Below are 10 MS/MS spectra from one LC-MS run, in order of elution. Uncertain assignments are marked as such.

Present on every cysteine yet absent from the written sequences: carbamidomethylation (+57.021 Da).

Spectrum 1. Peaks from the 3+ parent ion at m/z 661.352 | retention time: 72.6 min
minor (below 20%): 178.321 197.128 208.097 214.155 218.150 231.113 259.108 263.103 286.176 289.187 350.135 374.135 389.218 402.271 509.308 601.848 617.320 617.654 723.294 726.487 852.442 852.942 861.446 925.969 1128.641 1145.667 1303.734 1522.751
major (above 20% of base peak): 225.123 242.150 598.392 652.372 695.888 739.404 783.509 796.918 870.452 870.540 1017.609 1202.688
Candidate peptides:
1. LQFDSSTGQFSGKPVLAAK with an M+1 precursor [0.99]
Ion assignments:
218.150: y2
289.187: y3
402.271: y4
598.392: y6
726.487: y7
783.509: y8
870.540: y9
1017.609: y10
509.308: y10 2+
1145.667: y11
1202.688: y12
601.848: y12 2+
1303.734: y13
652.372: y13 2+
695.888: y14 2+
739.404: y15 2+
796.918: y16 2+
870.452: y17 2+
242.150: b2
389.218: b3
1128.641: y11-NH3
861.446: y17-H2O 2+
925.969: y18-NH3 2+
225.123: b2-NH3
214.155: a2
197.128: PV internal
263.103: FD internal
350.135: FDS internal

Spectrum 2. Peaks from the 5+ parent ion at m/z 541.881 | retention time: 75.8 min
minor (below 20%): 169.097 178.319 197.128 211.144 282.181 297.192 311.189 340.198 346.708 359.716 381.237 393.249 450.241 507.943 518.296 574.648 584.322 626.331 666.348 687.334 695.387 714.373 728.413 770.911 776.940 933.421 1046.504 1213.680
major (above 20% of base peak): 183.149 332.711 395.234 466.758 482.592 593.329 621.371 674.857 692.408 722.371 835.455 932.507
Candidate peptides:
1. GGVNFSHVFGSGLPPSASAHRPELAGR with an M+1 precursor [0.60]
Ion assignments:
626.331: y12 2+
674.857: y13 2+
450.241: y13 3+
482.592: y14 3+
666.348: y13-NH3 2+
714.373: y14-H2O 2+
770.911: y15-H2O 2+

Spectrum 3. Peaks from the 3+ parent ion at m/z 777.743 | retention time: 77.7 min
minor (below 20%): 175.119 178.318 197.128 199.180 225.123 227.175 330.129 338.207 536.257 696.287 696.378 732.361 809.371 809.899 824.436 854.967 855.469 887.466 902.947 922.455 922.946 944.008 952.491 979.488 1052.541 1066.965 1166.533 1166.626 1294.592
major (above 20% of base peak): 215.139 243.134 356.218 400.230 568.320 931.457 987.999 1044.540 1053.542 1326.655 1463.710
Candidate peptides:
1. ELLLGGGNIHCLTQQQPAPQR with an M+1 precursor [0.99]
Ion assignments:
175.119: y1
400.230: y3
568.320: y5
696.378: y6
824.436: y7
952.491: y8
1053.542: y9
1166.626: y10
1326.655: y11
1463.710: y12
732.361: y12 2+
902.947: y16 2+
931.457: y17 2+
987.999: y18 2+
1044.540: y19 2+
243.134: b2
356.218: b3
922.455: y17-H2O 2+
922.946: y17-NH3 2+
979.488: y18-NH3 2+
225.123: b2-H2O
338.207: b3-H2O
215.139: a2
199.180: LL-CO internal
227.175: LL internal

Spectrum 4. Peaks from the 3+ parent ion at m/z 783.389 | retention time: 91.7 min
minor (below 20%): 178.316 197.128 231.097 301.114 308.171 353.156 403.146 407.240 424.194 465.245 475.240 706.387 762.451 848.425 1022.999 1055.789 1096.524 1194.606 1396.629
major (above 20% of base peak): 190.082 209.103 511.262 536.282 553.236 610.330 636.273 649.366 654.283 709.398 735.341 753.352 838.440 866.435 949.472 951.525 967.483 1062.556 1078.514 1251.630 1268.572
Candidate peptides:
1. SQHAETVLTEGDQIEVVHAIGGG with an M+1 precursor [0.99]
Ion assignments:
190.082: y3
511.262: y6
610.330: y7
709.398: y8
838.440: y9
951.525: y10
1194.606: y12
1251.630: y13
353.156: b3
424.194: b4
553.236: b5
654.283: b6
753.352: b7
866.435: b8
967.483: b9
1096.524: b10
1268.572: b12
1396.629: b13
1022.999: b19 2+
1062.556: y11-NH3
636.273: b6-H2O
735.341: b7-H2O
848.425: b8-H2O
949.472: b9-H2O
475.240: b9-H2O 2+
1078.514: b10-H2O
209.103: HA internal
231.097: ET internal
301.114: GDQ internal
308.171: VHA internal
403.146: TEGD internal
407.240: VVHA internal
465.245: EVVH internal

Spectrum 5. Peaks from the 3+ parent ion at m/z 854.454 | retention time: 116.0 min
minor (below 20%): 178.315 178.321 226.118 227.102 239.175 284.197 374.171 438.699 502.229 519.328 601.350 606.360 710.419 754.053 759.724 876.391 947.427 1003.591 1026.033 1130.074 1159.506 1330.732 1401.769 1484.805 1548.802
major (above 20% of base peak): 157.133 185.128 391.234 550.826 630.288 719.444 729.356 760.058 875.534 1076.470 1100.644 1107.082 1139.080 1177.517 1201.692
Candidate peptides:
1. ALVPEFQQVM[+15.9949]AETPQGVLSKPFK with an M+1 precursor [0.99]
Ion assignments:
391.234: y3
519.328: y4
606.360: y5
719.444: y6
875.534: y8
1003.591: y9
1100.644: y10
550.826: y10 2+
1201.692: y11
601.350: y11 2+
1330.732: y12
1401.769: y13
1548.802: y14
1026.033: y18 2+
1139.080: y20 2+
759.724: y20 3+
185.128: b2
284.197: b3
1484.805: y14-CH4SO
1107.082: y20-CH4SO 2+
1130.074: y20-H2O 2+
157.133: a2
226.118: PQ internal
227.102: PE internal
374.171: PEF internal
502.229: PEFQ internal
630.288: PEFQQ internal
729.356: PEFQQV internal
760.058: y20 3+ 13C

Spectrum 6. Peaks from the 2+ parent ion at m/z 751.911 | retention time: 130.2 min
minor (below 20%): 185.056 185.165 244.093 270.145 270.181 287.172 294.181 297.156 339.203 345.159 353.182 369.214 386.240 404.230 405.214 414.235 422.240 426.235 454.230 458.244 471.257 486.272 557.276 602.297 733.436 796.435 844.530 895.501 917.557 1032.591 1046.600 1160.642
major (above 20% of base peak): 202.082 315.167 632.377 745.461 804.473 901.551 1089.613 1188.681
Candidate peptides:
1. GADVNEIANAFLLR [0.85]
Ion assignments:
733.436: y6
804.473: y7
917.557: y8
1046.600: y9
1160.642: y10
244.093: b3

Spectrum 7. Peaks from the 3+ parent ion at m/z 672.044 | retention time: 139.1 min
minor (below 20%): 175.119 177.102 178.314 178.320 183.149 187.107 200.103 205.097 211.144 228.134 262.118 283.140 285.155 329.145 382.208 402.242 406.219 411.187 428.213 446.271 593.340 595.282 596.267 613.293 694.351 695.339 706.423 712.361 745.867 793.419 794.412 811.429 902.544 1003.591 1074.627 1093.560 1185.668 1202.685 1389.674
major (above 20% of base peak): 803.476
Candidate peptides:
1. QAEVGQVVQATVPIFSLAR with an M+1 precursor [0.99]
Ion assignments:
175.119: y1
446.271: y4
593.340: y5
706.423: y6
803.476: y7
402.242: y7 2+
902.544: y8
1003.591: y9
1074.627: y10
1202.685: y11
200.103: b2
329.145: b3
428.213: b4
613.293: b6
712.361: b7
811.429: b8
1185.668: y11-NH3
411.187: b4-NH3
595.282: b6-H2O
596.267: b6-NH3
694.351: b7-H2O
695.339: b7-NH3
793.419: b8-H2O
1093.560: b11-H2O
183.149: PI-CO internal
211.144: PI internal
228.134: QV internal
285.155: VGQ internal

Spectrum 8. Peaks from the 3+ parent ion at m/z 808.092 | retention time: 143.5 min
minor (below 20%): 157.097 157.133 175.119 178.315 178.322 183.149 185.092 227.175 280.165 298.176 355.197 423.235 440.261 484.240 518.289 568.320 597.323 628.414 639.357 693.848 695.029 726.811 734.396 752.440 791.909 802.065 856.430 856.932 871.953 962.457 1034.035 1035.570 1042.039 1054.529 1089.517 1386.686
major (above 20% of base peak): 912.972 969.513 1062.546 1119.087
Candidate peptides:
1. SPIGELIEDRFEPWLAQPPAR with an M+1 precursor [0.99]
Ion assignments:
175.119: y1
440.261: y4
568.320: y5
639.357: y6
752.440: y7
1035.570: y9
518.289: y9 2+
734.396: y12 2+
791.909: y13 2+
856.430: y14 2+
912.972: y15 2+
969.513: y16 2+
1034.035: y17 2+
1062.546: y18 2+
1119.087: y19 2+
185.092: b2
298.176: b3
355.197: b4
484.240: b5
597.323: b6
1386.686: b12
693.848: b12 2+
423.235: y4-NH3
280.165: b3-H2O
157.097: a2
227.175: LI internal
856.932: y14 2+ 13C

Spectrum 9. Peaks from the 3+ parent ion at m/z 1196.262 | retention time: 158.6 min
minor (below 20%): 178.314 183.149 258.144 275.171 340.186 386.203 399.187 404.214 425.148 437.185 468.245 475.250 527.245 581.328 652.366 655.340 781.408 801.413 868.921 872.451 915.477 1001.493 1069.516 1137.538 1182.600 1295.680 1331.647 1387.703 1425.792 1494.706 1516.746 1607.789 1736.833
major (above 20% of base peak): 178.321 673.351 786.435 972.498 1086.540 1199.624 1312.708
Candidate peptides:
1. GYPIEQLAEKSDYLETCYLLLNGELPTAEQK with an M+1 precursor [0.99]
Ion assignments:
275.171: y2
404.214: y3
475.250: y4
673.351: y6
786.435: y7
915.477: y8
972.498: y9
1086.540: y10
1199.624: y11
1312.708: y12
1425.792: y13
801.413: b7
872.451: b8
1001.493: b9
1331.647: b12
1494.706: b13
1607.789: b14
1736.833: b15
868.921: b15 2+
1137.538: b19 2+
258.144: y2-NH3
386.203: y3-H2O
655.340: y6-H2O
1069.516: y10-NH3
1182.600: y11-NH3
1295.680: y12-NH3
340.186: PIE internal
399.187: PTAE internal
425.148: TCY internal
437.185: CYL internal
468.245: PIEQ internal
527.245: PTAEQ internal
581.328: PIEQL internal
652.366: PIEQLA internal

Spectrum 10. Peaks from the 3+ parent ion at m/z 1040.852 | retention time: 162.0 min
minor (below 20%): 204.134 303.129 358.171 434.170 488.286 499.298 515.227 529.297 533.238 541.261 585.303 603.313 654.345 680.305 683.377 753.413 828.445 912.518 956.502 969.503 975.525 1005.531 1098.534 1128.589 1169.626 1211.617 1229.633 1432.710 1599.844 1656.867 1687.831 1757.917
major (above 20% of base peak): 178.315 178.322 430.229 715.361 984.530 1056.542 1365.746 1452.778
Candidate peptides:
1. STNMVFPDNTILVSEELTATQLGEVPEGK with an M+1 precursor [0.85]
Ion assignments:
204.134: y2
430.229: y4
529.297: y5
715.361: y7
828.445: y8
956.502: y9
1128.589: y11
1229.633: y12
1687.831: y16
303.129: b3
434.170: b4
533.238: b5
680.305: b6
1432.710: b13
1211.617: y12-H2O
515.227: b5-H2O
541.261: PDNTI internal
654.345: PDNTIL internal

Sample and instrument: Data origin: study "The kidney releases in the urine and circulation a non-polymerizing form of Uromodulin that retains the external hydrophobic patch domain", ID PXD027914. The study asks whether a non-polymerizing form of uromodulin that keeps the external hydrophobic patch (THP+EHP) exists in urine and serum. Uromodulin was immunoprecipitated from human urine (after removing polymerizing THP) or from serum and digested with trypsin or chymotrypsin to map its C terminus by LC-MS/MS with different fragmentation modes. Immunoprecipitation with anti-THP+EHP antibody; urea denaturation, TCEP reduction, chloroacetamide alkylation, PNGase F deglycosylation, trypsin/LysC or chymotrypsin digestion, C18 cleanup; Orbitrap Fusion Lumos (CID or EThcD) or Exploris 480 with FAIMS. Conditions of this sample: organism: Homo sapiens; method: Orbitrap Fusion Lumos, trypsin digest, EThcD. Enzyme used for proteolysis: trypsin. The experiment used HCD for fragmentation.